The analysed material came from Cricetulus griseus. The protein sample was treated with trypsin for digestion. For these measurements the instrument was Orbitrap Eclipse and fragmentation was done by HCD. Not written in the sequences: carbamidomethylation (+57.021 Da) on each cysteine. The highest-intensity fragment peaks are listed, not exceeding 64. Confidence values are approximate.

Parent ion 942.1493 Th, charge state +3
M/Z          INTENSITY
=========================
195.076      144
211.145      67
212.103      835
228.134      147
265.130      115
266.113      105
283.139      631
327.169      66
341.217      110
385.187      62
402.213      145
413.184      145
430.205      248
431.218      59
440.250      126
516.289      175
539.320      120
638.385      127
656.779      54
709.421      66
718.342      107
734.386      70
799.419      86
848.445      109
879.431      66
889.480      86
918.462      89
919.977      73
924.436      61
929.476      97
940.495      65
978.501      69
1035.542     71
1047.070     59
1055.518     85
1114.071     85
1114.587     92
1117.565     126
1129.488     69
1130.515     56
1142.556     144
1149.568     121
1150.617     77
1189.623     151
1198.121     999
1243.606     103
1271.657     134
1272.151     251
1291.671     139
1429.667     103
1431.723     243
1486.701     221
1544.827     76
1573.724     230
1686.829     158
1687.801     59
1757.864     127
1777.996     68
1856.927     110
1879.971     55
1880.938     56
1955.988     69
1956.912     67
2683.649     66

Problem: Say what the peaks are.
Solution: y5+ at 516.29; y7+ +SD at 718.34; y9+ +SI at 918.46; y10+ +H at 1055.52; y11+ +S at 1142.56; y12+ +T at 1243.61; y13+ +W at 1429.67; y14+ +G at 1486.70; y15+ +S at 1573.72; y16+ +L at 1686.83; y17+ +A at 1757.86; y17++ at 879.43; y18+ +V at 1856.93; y19+ +V at 1955.99; y19++ at 978.50; y22++ +GTI at 1114.07; y24++ +PA at 1198.12; y25++ +F at 1271.66; b2+ +NP at 212.10; b3+ +A at 283.14; b4+ +F at 430.21; y24-NH3++ at 1189.62; b2-NH3+ at 195.08; b3-H2O+ at 265.13; b3-NH3+ at 266.11; b4-NH3+ at 413.18; a4+ at 402.21; internal PAGTI at 440.25; internal PAGTIV at 539.32; y25++ iso1 at 1272.15

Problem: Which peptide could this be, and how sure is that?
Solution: NPAFPAGTIVVALSGWTSHSISDGNGLR
Probability correct: 99%

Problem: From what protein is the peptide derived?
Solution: Prostaglandin reductase 1 (H671_2g5770, A0A061ILI0), residues 133 to 160 (other genes whose proteins hold it: 2).